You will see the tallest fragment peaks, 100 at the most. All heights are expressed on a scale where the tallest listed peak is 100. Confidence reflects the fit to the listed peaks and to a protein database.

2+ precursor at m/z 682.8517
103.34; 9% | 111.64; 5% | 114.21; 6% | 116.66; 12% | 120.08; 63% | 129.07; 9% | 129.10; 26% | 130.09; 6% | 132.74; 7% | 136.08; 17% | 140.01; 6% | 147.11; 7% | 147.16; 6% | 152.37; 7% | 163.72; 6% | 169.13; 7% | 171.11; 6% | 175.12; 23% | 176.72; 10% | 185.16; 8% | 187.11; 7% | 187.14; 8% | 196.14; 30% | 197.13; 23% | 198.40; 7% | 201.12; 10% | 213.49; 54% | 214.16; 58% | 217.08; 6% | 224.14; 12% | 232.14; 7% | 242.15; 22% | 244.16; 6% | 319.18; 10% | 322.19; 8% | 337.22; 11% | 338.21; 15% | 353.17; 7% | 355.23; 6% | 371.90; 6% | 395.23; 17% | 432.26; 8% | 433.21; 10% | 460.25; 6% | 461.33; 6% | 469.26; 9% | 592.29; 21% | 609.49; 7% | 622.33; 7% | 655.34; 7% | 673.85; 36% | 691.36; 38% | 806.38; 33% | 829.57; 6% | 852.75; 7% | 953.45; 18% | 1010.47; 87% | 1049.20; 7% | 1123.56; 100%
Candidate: QILGFDVC(+57.02)LSGR [high]
PTMs: carbamidomethylation on C8
Calculated monoisotopic mass: 1363.6918 Da
Error: -2.2 ppm
Share of listed intensity explained: 62%
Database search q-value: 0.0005
Neutral mass: 1363.689 Da
Fragment ions: 175.12 = y1, 232.14 = y2, 319.18 = y3, 432.26 = y4, 592.29 = y5, 691.36 = y6, 806.38 = y7, 953.45 = y8, 1010.47 = y9, 1123.56 = y10, 242.15 = b2, 355.23 = b3, 224.14 = b2-18, 337.22 = b3-18, 338.21 = b3-17, 395.23 = b4-17, 214.16 = a2, 673.85 = precursor-18(2+), 171.11 = LG internal, 201.12 = LS internal, 433.21 = LGFD internal, 120.08 = imm(F)

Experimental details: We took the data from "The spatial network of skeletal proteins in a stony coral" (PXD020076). The sample was obtained from Stylophora pistillata. Recorded for this sample: material: skeleton (cleaned skeletal powder); treatment: BS3 cross-linking; extract: EDTA-soluble skeletal organic matrix. Proteins were digested with trypsin. The instrument in this experiment was Q Exactive HF.